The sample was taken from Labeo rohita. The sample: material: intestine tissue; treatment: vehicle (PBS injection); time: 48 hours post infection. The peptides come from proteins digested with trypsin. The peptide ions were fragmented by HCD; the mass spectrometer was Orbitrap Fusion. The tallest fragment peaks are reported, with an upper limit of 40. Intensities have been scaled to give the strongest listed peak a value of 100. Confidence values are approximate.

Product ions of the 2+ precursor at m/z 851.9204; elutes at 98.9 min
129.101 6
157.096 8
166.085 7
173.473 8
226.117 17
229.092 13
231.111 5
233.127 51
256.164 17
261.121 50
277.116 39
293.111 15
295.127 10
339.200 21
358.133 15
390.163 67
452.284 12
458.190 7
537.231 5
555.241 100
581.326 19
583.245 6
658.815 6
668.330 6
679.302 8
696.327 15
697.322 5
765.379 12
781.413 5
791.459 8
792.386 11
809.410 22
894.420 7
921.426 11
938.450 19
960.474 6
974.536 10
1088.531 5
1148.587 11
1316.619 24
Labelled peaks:
  166.085 y1 +F
  295.127 y2 +E
  458.190 y3 +Y
  555.241 y4 +P
  668.330 y5 +I
  765.379 y6 +P
  894.420 y7 +E
  229.092 b2 +NN
  358.133 b3 +E
  583.245 b5 +PQ
  696.327 b6 +L
  809.410 b7 +L
  938.450 b8 +E
  1148.587 b10 +PI
  277.116 y2-H2O
  537.231 y4-H2O
  679.302 b6-NH3
  792.386 b7-NH3
  921.426 b8-NH3
  781.413 a7
  226.117 int(PQ)
  233.127 int(PY-CO)
  261.121 int(PY)
  293.111 int(YE)
  339.200 int(PQL)
  390.163 int(PYE)
  452.284 int(PQLL)
  581.326 int(PQLLE)
Rank 1: NNEPQLLEPIPYEF
Match probability: 0.99
Calculated monoisotopic mass: 1701.8250 Da; Precursor mass error: +0.7 ppm; Intensity explained: 84%; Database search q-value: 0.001; From protein: Large ribosomal subunit protein eL21 (ROHU_014751, A0A498NSE5); Residues: 145-158; Species: Labeo rohita; Observed mass: 1701.826 Da; Order not shown by the fragments: P4-Q5